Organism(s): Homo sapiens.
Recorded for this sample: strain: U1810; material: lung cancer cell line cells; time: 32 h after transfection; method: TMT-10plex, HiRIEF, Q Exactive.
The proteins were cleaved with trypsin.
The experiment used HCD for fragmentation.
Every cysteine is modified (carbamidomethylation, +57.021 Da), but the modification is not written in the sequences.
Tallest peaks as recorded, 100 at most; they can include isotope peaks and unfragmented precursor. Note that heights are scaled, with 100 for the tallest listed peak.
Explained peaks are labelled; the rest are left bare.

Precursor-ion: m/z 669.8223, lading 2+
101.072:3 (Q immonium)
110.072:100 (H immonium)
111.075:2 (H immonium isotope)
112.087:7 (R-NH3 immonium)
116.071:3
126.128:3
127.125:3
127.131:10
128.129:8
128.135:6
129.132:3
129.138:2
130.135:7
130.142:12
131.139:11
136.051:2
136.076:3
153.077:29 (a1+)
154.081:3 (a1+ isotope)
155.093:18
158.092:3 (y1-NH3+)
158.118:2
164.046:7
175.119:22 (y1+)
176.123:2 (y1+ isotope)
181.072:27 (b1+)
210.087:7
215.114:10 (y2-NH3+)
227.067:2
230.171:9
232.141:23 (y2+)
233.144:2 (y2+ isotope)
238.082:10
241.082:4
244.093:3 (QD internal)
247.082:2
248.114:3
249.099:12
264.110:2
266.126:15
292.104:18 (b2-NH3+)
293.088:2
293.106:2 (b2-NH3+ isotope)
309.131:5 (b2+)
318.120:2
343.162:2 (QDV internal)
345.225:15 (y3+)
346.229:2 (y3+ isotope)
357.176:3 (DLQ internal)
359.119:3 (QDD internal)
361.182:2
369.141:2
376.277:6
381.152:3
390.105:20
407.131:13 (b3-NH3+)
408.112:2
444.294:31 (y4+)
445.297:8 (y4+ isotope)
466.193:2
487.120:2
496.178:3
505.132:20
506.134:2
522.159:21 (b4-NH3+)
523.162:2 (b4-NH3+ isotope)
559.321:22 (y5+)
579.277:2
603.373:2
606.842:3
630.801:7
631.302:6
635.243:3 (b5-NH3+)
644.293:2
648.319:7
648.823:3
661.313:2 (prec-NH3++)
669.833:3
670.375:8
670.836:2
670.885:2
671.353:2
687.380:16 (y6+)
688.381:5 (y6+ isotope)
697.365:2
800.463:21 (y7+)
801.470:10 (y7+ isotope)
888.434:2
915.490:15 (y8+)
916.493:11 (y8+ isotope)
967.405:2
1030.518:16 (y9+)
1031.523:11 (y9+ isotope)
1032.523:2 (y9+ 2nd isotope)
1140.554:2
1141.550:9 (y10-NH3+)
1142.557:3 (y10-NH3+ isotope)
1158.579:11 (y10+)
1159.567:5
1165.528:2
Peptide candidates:
#1 (carb)-HQDDLQDVIGR 0.99
Modified residues: carbamylation on the N-terminus
Chemical formula: C54H87N19O21
Monoisotopic mass: 1337.6324 Da
Mass error: -1.7 ppm
Intensity explained: 64%
Bond coverage: 10 of 10
From protein: Deoxyribonuclease TATDN1 (TATDN1, Q6P1N9)
Location: 28-38
Species: Homo sapiens
Precursor neutral mass: 1337.630 Da
Residues the ladder does not order: none